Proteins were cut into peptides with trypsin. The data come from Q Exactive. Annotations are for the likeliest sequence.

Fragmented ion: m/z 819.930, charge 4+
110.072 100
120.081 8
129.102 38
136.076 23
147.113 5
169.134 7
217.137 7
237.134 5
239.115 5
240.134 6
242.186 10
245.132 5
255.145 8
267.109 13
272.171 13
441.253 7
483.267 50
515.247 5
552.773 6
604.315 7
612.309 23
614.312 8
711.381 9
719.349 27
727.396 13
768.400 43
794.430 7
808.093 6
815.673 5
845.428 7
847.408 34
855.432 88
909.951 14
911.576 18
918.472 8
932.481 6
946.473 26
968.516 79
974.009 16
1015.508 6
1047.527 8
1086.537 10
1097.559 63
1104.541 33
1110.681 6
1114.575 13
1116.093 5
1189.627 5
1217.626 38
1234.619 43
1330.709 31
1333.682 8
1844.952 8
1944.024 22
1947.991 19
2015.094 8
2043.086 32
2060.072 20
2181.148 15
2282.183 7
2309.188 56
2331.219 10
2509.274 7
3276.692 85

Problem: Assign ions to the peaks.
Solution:
| m/z | ion |
|---|---|
| 272.17 | y2 +PR |
| 483.27 | y4 +PN |
| 612.31 | y5 +E |
| 711.38 | y6 +V |
| 768.40 | y7 +G |
| 855.43 | y8 +S |
| 968.52 | y9 +L |
| 1097.56 | y10 +E |
| 1234.62 | y11 +H |
| 1333.68 | y12 +V |
| 845.43 | y16^2+ |
| 909.95 | y17^2+ +E |
| 974.01 | y18^2+ +K |
| 2060.07 | y19 +L |
| 2331.22 | y22 +TGI |
| 441.25 | b4 |
| 604.32 | b5 +Y |
| 719.35 | b6 +D |
| 847.41 | b7 +Q |
| 946.47 | b8 +V |
| 1047.53 | b9 +T |
| 1104.54 | b10 +G |
| 552.77 | b10^2+ |
| 1217.63 | b11 +I |
| 1330.71 | b12 +L |
| 794.43 | b14^2+ +KE |
| 1844.95 | b17 +EGA |
| 1944.02 | b18 +V |
| 2043.09 | b19 +V |
| 727.40 | b20^3+ +H |
| 2309.19 | b21 +E |
| 808.09 | b22^3+ +L |
| 2509.27 | b23 +S |
| 255.15 | y2-NH3 |
| 1086.54 | b10-H2O |
| 1189.63 | a11 |
| 2015.09 | a19 |
| 815.67 | precursor-NH3^4+ |
| 3276.69 | precursor |
| 237.13 | int. VH |
| 239.12 | int. HE-CO |
| 242.19 | int. LK |
| 267.11 | int. HE |
| 110.07 | Imm-H |
| 136.08 | Imm-Y |

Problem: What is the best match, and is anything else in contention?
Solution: RNGLYDQVTGILKEEGAVVHELSGVEPNPR (very high)

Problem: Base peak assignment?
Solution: The m/z 110.072 peak is Imm-H, meaning the immonium ion of histidine.

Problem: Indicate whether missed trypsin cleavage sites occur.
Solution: 2, namely after R1 and K13.

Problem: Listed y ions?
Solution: y2, y4, y5, y6, y7, y8, y9, y10, y11, y12, y16, y17, y18, y19 and y22.